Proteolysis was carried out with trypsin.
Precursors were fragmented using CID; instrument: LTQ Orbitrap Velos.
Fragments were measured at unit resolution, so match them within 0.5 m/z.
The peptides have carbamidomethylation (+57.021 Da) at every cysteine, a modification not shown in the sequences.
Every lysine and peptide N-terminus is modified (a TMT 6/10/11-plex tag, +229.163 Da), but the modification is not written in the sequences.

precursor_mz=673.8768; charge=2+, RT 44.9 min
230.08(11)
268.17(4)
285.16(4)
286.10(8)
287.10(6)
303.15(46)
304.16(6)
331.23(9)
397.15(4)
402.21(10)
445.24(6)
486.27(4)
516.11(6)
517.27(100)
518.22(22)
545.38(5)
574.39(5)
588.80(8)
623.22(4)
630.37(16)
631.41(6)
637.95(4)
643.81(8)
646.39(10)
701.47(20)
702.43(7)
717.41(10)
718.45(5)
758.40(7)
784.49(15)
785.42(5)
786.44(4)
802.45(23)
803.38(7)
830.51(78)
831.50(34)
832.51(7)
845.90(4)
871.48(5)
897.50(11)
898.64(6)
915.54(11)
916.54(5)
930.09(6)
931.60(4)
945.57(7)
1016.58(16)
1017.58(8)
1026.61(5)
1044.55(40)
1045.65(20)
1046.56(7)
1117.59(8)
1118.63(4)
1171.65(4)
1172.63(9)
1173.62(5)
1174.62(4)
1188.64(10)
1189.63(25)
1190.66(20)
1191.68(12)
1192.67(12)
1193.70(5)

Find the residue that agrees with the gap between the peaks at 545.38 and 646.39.
The gap amounts to 101.01; the matching residue is threonine (T) at residue mass 101.05.

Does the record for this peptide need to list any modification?
No, none to report.

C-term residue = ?
Arginine [R].

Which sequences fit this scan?
TADLATIEQR (prob. 99%)

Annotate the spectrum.
303.15 y2, 545.38 y4, 646.39 y5, 717.41 y6, 830.51 y7, 945.57 y8, 1016.58 y9, 331.23 b1, 402.21 b2, 517.27 b3, 630.37 b4, 701.47 b5, 802.45 b6, 915.54 b7, 1044.55 b8, 1172.63 b9, 285.16 y2-H2O, 286.10 y2-NH3, 784.49 b6-H2O, 897.50 b7-H2O, 1026.61 b8-H2O, 518.22 b3 iso1, 631.41 b4 iso1, 702.43 b5 iso1, 718.45 y6 iso1, 785.42 b6-H2O iso1, 803.38 b6 iso1, 831.50 y7 iso1, 898.64 b7-H2O iso1, 916.54 b7 iso1, 1017.58 y9 iso1, 1045.65 b8 iso1, 1173.62 b9 iso1

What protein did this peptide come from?
Uncharacterized protein (PECAL_4P11630, A0A8J2X0R4), residues 391 to 400 (shared; other genes: 1).

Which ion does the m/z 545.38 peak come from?
Identity of m/z 545.38: y4 - the last 4 residues (IEQR), charge 1+.